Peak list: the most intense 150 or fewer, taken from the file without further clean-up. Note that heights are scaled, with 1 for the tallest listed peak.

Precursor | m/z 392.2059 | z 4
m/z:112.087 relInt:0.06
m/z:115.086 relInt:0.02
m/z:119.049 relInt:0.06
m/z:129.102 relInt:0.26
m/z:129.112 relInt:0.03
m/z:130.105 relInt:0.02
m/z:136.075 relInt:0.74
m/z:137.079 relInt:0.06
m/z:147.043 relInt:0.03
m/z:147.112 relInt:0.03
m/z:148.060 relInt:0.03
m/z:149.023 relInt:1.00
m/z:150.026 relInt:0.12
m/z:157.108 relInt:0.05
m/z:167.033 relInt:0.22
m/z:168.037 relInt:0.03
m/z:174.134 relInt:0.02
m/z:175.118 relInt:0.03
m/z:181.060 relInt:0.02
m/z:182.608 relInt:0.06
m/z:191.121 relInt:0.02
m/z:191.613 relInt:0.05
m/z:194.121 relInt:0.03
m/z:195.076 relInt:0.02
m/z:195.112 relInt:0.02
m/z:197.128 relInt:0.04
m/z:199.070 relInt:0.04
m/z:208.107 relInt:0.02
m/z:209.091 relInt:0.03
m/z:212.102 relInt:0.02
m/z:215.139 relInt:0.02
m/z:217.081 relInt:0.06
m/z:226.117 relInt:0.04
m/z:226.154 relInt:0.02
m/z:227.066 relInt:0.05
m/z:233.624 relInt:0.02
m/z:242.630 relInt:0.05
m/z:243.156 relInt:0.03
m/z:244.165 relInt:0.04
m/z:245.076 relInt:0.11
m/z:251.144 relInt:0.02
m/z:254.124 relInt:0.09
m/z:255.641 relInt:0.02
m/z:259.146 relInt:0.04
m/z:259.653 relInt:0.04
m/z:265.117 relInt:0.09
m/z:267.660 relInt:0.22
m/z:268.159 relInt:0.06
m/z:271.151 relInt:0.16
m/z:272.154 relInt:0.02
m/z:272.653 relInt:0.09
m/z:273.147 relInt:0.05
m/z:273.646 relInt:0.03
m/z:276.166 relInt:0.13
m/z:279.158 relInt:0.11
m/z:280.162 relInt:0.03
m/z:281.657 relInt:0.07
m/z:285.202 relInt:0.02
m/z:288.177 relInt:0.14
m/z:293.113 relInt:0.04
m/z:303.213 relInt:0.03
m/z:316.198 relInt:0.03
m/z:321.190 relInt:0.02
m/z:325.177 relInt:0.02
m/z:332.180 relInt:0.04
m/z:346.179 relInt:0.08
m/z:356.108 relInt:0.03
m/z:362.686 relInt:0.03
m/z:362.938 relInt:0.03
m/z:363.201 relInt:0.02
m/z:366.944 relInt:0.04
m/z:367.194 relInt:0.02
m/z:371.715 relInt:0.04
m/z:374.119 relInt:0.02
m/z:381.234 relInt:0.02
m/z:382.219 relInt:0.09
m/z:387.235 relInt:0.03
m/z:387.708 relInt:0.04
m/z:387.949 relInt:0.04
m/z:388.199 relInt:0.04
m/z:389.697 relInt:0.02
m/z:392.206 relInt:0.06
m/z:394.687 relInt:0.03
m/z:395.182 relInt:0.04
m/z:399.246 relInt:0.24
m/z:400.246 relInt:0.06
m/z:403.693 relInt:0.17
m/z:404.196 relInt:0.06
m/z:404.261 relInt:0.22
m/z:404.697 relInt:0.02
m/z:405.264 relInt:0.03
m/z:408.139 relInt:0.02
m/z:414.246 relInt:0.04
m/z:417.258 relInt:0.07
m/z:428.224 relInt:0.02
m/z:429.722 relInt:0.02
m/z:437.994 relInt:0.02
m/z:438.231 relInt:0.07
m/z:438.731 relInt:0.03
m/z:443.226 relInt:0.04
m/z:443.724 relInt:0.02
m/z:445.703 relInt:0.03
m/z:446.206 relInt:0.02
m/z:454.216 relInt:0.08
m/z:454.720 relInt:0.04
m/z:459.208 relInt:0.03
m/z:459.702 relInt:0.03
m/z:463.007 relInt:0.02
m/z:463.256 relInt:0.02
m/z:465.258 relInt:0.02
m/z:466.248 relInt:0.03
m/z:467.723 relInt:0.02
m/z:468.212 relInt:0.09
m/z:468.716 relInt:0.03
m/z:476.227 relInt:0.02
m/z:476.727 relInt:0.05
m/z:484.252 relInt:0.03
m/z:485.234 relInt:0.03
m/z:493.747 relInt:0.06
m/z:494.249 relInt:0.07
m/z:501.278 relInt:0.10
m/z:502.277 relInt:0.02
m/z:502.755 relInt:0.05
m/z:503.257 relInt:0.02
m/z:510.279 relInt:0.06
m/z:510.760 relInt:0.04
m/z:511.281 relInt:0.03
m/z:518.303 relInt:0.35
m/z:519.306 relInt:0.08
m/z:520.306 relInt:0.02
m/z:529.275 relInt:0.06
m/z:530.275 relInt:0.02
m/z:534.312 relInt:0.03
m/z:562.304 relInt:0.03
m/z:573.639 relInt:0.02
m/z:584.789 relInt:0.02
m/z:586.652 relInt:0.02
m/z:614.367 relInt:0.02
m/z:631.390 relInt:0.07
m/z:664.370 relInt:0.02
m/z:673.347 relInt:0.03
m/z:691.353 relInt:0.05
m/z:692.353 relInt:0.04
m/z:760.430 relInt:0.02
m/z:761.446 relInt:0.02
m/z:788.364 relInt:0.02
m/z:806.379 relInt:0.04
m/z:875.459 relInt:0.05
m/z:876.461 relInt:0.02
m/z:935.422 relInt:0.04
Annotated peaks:
y2 +RT	276.166
y3 +K	404.261
y4 +N	518.303
y4^2	259.653
y5 +I	631.390
y5^2	316.198
y6 +E	760.430
y7 +D	875.459
y7^2	438.231
y8^2 +E	502.755
b2 +RN	271.151
b3 +K	399.246
b4 +Y	562.304
b4^2	281.657
b5 +E	691.353
b5^2	346.179
b6 +D	806.379
b6^2	403.693
b7 +E	935.422
b7^2	468.212
y3-17	387.235
y3-17^2	194.121
y4-17	501.278
y4-17^2	251.144
y5-17	614.367
y6-18^2	371.715
y7-17^2	429.722
y8-18^2	493.747
b2-17	254.124
b3-18	381.234
b3-17	382.219
b3-18^2	191.121
b3-17^2	191.613
b4-18^2	272.653
b4-17^2	273.147
b5-18	673.347
b6-18	788.364
b6-18^2	394.687
b6-17^2	395.182
b7-18^2	459.208
b7-17^2	459.702
a1	129.112
a2	243.156
a4	534.312
p-18^4	387.708
p-17^4	387.949
p^4	392.206
internal ED-28	217.081
internal ED-18	227.066
internal ED	245.076
internal YE-28	265.117
internal KR	285.202
internal YE	293.113
internal EDE-18	356.108
internal EDE	374.119
internal YED	408.139
Imm-R-17	112.087
Imm-Y	136.075
Imm-Y isotope	137.079
b2 isotope	272.154
b4-17^2 isotope	273.646
p-17^4 isotope	388.199
b3 isotope	400.246
b6^2 isotope	404.196
b6^2 2nd isotope	404.697
y3 isotope	405.264
y7^2 isotope	438.731
b7^2 isotope	468.716
y8-18^2 isotope	494.249
y4-17 isotope	502.277
y8^2 isotope	503.257
y4 isotope	519.306
y4 2nd isotope	520.306
b5 isotope	692.353
y7 isotope	876.461
Possible identities:
1) RNKYEDEINKRT (prob. 0.99)
Molecular formula: C65H108N22O23; Calculated monoisotopic mass: 1564.7958 Da; Backbone bonds with an ion: 9 of 11; Protein match: Keratin, type II cytoskeletal 1 (KRT1, P04264); Position in protein: 267-278; Precursor neutral mass: 1564.794 Da; Order not shown by the fragments: R1-N2, R11-T12

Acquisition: Sample origin: Homo sapiens. Sample conditions: material: kidney tumour tissue; clinical group: renal cell carcinoma; extract: HLA class I immunopeptides (W6/32 immunoprecipitation); fraction: 1. There was no protease digestion in this experiment. Spectrometer: Q Exactive HF.